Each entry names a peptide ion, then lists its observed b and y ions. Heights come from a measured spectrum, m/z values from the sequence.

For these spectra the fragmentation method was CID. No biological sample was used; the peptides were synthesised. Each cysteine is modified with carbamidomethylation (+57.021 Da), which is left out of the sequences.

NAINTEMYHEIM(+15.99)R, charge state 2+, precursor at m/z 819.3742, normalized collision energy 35
299.171 (I=29) "b3"
322.154 (I=10) "y2"
413.214 (I=5) "b4"
435.238 (I=19) "y3"
514.262 (I=5) "b5"
564.281 (I=43) "y4"
613.271 (I=10) "y9^2+"
643.305 (I=10) "b6"
670.292 (I=76) "y10^2+"
701.340 (I=86) "y5"
726.834 (I=100) "y11^2+"
762.353 (I=29) "y12^2+"
774.345 (I=10) "b7"
864.403 (I=67) "y6"
937.408 (I=10) "b8"
995.444 (I=76) "y7"
1074.467 (I=38) "b9"
1124.486 (I=48) "y8"
1203.510 (I=33) "b10"
1225.534 (I=43) "y9"
1316.594 (I=19) "b11"
1339.577 (I=76) "y10"
1463.629 (I=10) "b12"

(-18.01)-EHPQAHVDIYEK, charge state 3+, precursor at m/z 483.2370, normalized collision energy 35
147.113 (I=1) "y1"
249.098 (I=37) "b2"
341.656 (I=9) "b6^2+"
391.191 (I=2) "b7^2+"
439.219 (I=2) "y3"
448.704 (I=9) "b8^2+"
452.232 (I=2) "y7^2+"
474.210 (I=3) "b4"
505.246 (I=5) "b9^2+"
545.247 (I=2) "b5"
552.303 (I=10) "y4"
586.778 (I=2) "b10^2+"
600.306 (I=100) "y10^2+"
651.299 (I=6) "b11^2+"
667.330 (I=9) "y5"
668.836 (I=3) "y11^2+"
682.306 (I=5) "b6"
766.398 (I=7) "y6"
896.401 (I=1) "b8"
903.457 (I=2) "y7"
974.494 (I=4) "y8"
1009.485 (I=4) "b9"

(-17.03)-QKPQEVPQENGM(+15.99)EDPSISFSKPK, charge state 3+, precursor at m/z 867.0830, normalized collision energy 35
372.261 (I=2) "y3"
447.258 (I=1) "y8^2+"
459.293 (I=3) "y4"
465.246 (I=2) "b4"
495.785 (I=52) "y9^2+"
553.298 (I=4) "y10^2+"
594.288 (I=6) "b5"
606.361 (I=5) "y5"
609.791 (I=4) "b11^2+"
691.337 (I=3) "y12^2+"
693.357 (I=72) "b6"
719.848 (I=5) "y13^2+"
747.830 (I=4) "b13^2+"
776.869 (I=9) "y14^2+"
805.344 (I=1) "b14^2+"
806.477 (I=7) "y7"
841.391 (I=6) "y15^2+"
853.870 (I=2) "b15^2+"
893.509 (I=5) "y8"
897.386 (I=2) "b16^2+"
905.420 (I=2) "y16^2+"
918.468 (I=15) "b8"
953.928 (I=100) "b17^2+"
990.562 (I=38) "y9"
1003.480 (I=13) "y18^2+"
1047.510 (I=6) "b9"
1068.002 (I=2) "y19^2+"
1105.589 (I=6) "y10"
1161.553 (I=4) "b10"
1180.557 (I=16) "y21^2+"
1218.575 (I=2) "b11"
1234.631 (I=4) "y11"
1438.688 (I=1) "y13"
1494.653 (I=1) "b13"
1609.680 (I=10) "b14"

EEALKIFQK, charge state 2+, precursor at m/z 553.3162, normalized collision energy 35
259.092 (I=13) "b2"
275.171 (I=8) "y2"
330.130 (I=19) "b3"
332.213 (I=4) "y5^2+"
388.755 (I=13) "y6^2+"
416.234 (I=2) "b7^2+"
422.240 (I=46) "y3"
424.274 (I=80) "y7^2+"
443.214 (I=7) "b4"
480.263 (I=7) "b8^2+"
488.795 (I=43) "y8^2+"
535.324 (I=100) "y4"
571.309 (I=2) "b5"
663.419 (I=70) "y5"
684.393 (I=13) "b6"
776.503 (I=26) "y6"
831.461 (I=10) "b7"
847.540 (I=43) "y7"
959.520 (I=20) "b8"

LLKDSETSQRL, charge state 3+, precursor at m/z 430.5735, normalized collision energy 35
227.175 (I=21) "b2"
252.150 (I=11) "y4^2+"
288.203 (I=5) "y2"
302.674 (I=32) "y5^2+"
343.690 (I=17) "b6^2+"
394.213 (I=24) "b7^2+"
416.262 (I=29) "y3"
437.729 (I=2) "b8^2+"
470.297 (I=3) "b4"
503.294 (I=46) "y4"
532.273 (I=100) "y9^2+"
557.329 (I=2) "b5"
579.809 (I=30) "b10^2+"
588.815 (I=22) "y10^2+"
604.341 (I=24) "y5"
686.372 (I=17) "b6"
787.420 (I=3) "b7"

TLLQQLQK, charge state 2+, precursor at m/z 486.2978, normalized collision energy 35
147.113 (I=7) "y1"
215.139 (I=40) "b2"
275.171 (I=7) "y2"
328.223 (I=13) "b3"
379.232 (I=34) "y6^2+"
388.255 (I=7) "y3"
435.774 (I=7) "y7^2+"
456.282 (I=7) "b4"
516.314 (I=14) "y4"
584.340 (I=5) "b5"
644.373 (I=38) "y5"
697.424 (I=8) "b6"
757.457 (I=100) "y6"
825.483 (I=17) "b7"

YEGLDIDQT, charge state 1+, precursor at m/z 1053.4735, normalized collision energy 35
350.135 (I=4) "b3"
463.219 (I=3) "b4"
476.235 (I=4) "y4"
578.246 (I=21) "b5"
591.262 (I=4) "y5"
691.330 (I=40) "b6"
704.346 (I=5) "y6"
761.368 (I=20) "y7"
806.357 (I=53) "b7"
890.410 (I=3) "y8"
934.415 (I=100) "b8"

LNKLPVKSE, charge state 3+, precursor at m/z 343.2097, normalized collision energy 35
148.060 (I=2) "y1"
228.134 (I=5) "b2"
235.092 (I=10) "y2"
280.158 (I=64) "y5^2+"
283.687 (I=7) "b5^2+"
333.221 (I=5) "b6^2+"
336.700 (I=9) "y6^2+"
356.229 (I=9) "b3"
363.187 (I=10) "y3"
400.747 (I=22) "y7^2+"
440.784 (I=4) "b8^2+"
457.769 (I=100) "y8^2+"
462.256 (I=15) "y4"
469.313 (I=14) "b4"
559.309 (I=45) "y5"
672.393 (I=4) "y6"

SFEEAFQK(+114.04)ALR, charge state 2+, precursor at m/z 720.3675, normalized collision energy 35
235.108 (I=11) "b2"
288.203 (I=28) "y2"
359.240 (I=39) "y3"
364.150 (I=9) "b3"
365.222 (I=1) "y5^2+"
438.756 (I=3) "y6^2+"
474.275 (I=8) "y7^2+"
493.193 (I=14) "b4"
538.796 (I=8) "y8^2+"
564.230 (I=20) "b5"
576.770 (I=3) "b9^2+"
601.378 (I=69) "y4"
603.317 (I=32) "y9^2+"
676.852 (I=9) "y10^2+"
711.298 (I=50) "b6"
729.437 (I=58) "y5"
839.357 (I=11) "b7"
876.505 (I=100) "y6"
947.542 (I=58) "y7"
1076.585 (I=35) "y8"
1081.495 (I=21) "b8"
1152.532 (I=21) "b9"
1205.627 (I=12) "y9"
1265.616 (I=36) "b10"

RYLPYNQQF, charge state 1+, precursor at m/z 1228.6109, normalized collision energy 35
433.256 (I=17) "b3"
530.309 (I=3) "b4"
536.246 (I=4) "y4"
693.372 (I=27) "b5"
699.310 (I=3) "y5"
796.362 (I=72) "y6"
807.415 (I=46) "b6"
909.446 (I=56) "y7"
935.473 (I=66) "b7"
1063.532 (I=100) "b8"
1072.510 (I=5) "y8"

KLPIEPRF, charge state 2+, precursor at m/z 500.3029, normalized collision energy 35
166.086 (I=7) "y1"
242.186 (I=18) "b2"
379.713 (I=67) "y6^2+"
417.763 (I=21) "b7^2+"
419.240 (I=19) "y3"
436.255 (I=36) "y7^2+"
452.323 (I=4) "b4"
548.283 (I=7) "y4"
581.366 (I=7) "b5"
661.367 (I=4) "y5"
758.420 (I=100) "y6"
834.520 (I=8) "b7"
871.504 (I=12) "y7"

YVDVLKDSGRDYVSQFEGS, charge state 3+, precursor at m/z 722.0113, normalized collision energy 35
263.139 (I=4) "b2"
292.114 (I=2) "y3"
378.166 (I=2) "b3"
439.182 (I=4) "y4"
477.234 (I=1) "b4"
567.241 (I=3) "y5"
590.318 (I=7) "b5"
594.270 (I=2) "y10^2+"
622.781 (I=3) "y11^2+"
624.815 (I=7) "b11^2+"
654.273 (I=14) "y6"
666.297 (I=9) "y12^2+"
706.346 (I=20) "b12^2+"
753.341 (I=7) "y7"
755.880 (I=42) "b13^2+"
787.858 (I=9) "y14^2+"
799.396 (I=11) "b14^2+"
833.440 (I=5) "b7"
844.400 (I=7) "y15^2+"
863.426 (I=44) "b15^2+"
893.934 (I=6) "y16^2+"
916.405 (I=5) "y8"
920.472 (I=4) "b8"
936.960 (I=43) "b16^2+"
951.447 (I=21) "y17^2+"
977.494 (I=2) "b9"
1001.481 (I=100) "b17^2+"
1029.992 (I=21) "b18^2+"
1031.432 (I=10) "y9"
1248.622 (I=1) "b11"